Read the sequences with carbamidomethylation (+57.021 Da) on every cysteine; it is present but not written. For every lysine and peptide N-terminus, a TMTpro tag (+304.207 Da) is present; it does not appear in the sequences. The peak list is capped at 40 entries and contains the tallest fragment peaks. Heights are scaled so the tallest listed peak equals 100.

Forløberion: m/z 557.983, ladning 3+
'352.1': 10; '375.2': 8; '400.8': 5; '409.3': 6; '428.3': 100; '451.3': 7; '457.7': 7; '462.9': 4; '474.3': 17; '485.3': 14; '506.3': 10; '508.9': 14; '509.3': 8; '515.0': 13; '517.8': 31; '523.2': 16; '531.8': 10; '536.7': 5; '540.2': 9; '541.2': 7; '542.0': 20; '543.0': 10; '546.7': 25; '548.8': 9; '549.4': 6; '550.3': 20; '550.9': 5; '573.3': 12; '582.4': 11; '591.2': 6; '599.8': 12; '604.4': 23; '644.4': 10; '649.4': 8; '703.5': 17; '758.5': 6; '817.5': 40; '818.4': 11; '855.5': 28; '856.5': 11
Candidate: ALDVNPNAVVAER [0.99]
PTMs: only the fixed ones
Molecular formula: C66[13C]7H123N19[15N]2O23
Monoisotopic mass: 1670.9276 Da
Explained intensity: 59%
Backbone bonds with an ion: 8 of 12
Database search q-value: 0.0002
Precursor neutral mass: 1670.927 Da
Peak assignments:
m/z 375.2: y3
m/z 474.3: y4
m/z 573.3: y5
m/z 644.4: y6
m/z 758.5: y7
m/z 855.5: y8
m/z 428.3: y8^2
m/z 485.3: y9^2
m/z 604.4: b3
m/z 703.5: b4
m/z 817.5: b5
m/z 457.7: b6^2
m/z 515.0: b7^2
m/z 550.3: b8^2
m/z 599.8: b9^2
m/z 818.4: b5 iso1
m/z 856.5: y8 iso1

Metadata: The sample under study is from Streptomyces formicae. Peptides were produced with trypsin as the protease. Measured on Orbitrap Eclipse (CID). Low-resolution MS/MS; allow 0.5 m/z on fragment masses.